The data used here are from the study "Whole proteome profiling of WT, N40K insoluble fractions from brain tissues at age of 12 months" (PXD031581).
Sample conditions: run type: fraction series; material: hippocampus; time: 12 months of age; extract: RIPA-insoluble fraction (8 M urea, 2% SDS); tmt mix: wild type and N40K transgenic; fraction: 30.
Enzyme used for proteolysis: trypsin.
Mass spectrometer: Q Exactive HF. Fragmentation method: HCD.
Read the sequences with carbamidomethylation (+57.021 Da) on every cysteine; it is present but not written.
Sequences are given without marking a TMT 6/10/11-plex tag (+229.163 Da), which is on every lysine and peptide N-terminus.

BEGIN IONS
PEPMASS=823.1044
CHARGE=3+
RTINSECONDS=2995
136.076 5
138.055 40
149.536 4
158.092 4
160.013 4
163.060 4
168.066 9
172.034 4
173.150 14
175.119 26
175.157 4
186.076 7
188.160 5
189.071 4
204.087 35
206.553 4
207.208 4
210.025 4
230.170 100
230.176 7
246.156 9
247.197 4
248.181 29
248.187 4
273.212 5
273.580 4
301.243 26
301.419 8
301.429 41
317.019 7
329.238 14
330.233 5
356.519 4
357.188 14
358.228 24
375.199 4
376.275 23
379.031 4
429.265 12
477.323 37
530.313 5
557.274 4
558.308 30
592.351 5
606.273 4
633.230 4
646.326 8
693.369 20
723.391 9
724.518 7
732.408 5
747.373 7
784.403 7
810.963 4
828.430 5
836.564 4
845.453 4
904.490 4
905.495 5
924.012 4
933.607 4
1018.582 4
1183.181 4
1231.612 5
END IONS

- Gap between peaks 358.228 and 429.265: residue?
  The distance between the peaks is 71.037, which fits the residue mass of alanine (A), 71.037.

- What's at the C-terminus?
  Lysine, symbol K.

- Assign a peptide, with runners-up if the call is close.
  {"QAEPEKEDIM(+15.99)VMDTK": "confident, 98%"}

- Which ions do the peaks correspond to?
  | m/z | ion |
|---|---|
| 230.17 | whole tag |
| 330.23 | a1 |
| 358.23 | b1 |
| 376.28 | y1 |
| 429.27 | b2 |
| 477.32 | y2 |
| 530.31 | a3 |
| 558.31 | b3 |
| 592.35 | y3 |
| 693.37 | b8^2+ |
| 723.39 | y4 |
| 784.40 | b5 |
| 828.43 | int(PEKED) |
| 905.50 | y6-64 |
| 1018.58 | y7-64 |